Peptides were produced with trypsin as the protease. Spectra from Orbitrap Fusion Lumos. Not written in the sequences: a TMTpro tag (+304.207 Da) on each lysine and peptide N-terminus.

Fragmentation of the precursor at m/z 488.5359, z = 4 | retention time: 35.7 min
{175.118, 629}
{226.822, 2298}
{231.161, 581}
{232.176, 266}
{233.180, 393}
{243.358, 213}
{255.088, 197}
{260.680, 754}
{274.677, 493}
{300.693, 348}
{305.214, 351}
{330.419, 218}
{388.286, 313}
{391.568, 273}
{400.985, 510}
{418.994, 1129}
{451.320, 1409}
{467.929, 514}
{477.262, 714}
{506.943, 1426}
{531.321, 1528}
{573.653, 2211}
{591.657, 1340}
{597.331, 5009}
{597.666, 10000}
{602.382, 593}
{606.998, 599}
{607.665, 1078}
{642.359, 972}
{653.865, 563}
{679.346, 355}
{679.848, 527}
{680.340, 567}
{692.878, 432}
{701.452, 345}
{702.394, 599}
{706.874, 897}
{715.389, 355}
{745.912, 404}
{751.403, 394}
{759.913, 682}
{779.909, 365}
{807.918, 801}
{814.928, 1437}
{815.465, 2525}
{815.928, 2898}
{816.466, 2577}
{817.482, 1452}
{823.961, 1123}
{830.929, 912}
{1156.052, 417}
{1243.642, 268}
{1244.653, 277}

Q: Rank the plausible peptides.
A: RSPLQEREEAK
Probability correct: 99%
Other possibilities: nothing close

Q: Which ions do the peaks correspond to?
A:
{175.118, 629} n/a
{226.822, 2298} n/a
{231.161, 581} b_1++
{232.176, 266} n/a
{233.180, 393} n/a
{243.358, 213} n/a
{255.088, 197} n/a
{260.680, 754} n/a
{274.677, 493} b_2++
{300.693, 348} n/a
{305.214, 351} cleaved tag
{330.419, 218} n/a
{388.286, 313} n/a
{391.568, 273} n/a
{400.985, 510} n/a
{418.994, 1129} n/a
{451.320, 1409} y_1
{467.929, 514} n/a
{477.262, 714} b_9+++
{506.943, 1426} n/a
{531.321, 1528} b_2-NH3
{573.653, 2211} n/a
{591.657, 1340} n/a
{597.331, 5009} y_7++
{597.666, 10000} n/a
{602.382, 593} n/a
{606.998, 599} n/a
{607.665, 1078} n/a
{642.359, 972} b_8-NH3++
{653.865, 563} y_8++
{679.346, 355} n/a
{679.848, 527} n/a
{680.340, 567} n/a
{692.878, 432} n/a
{701.452, 345} n/a
{702.394, 599} y_9++
{706.874, 897} b_9-NH3++
{715.389, 355} b_9++
{745.912, 404} y_10++
{751.403, 394} n/a
{759.913, 682} n/a
{779.909, 365} n/a
{807.918, 801} n/a
{814.928, 1437} n/a
{815.465, 2525} n/a
{815.928, 2898} n/a
{816.466, 2577} n/a
{817.482, 1452} n/a
{823.961, 1123} n/a
{830.929, 912} n/a
{1156.052, 417} n/a
{1243.642, 268} n/a
{1244.653, 277} n/a

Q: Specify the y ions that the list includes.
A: y1, y7, y8, y9 and y10.

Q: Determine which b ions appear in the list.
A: b1, b2 and b9.

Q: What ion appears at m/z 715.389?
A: m/z 715.389 is assigned as b_9++, that is, the first 9 residues (RSPLQEREE), charge 2+.

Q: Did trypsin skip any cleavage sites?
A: Yes: after R1 and R7 (2 in all).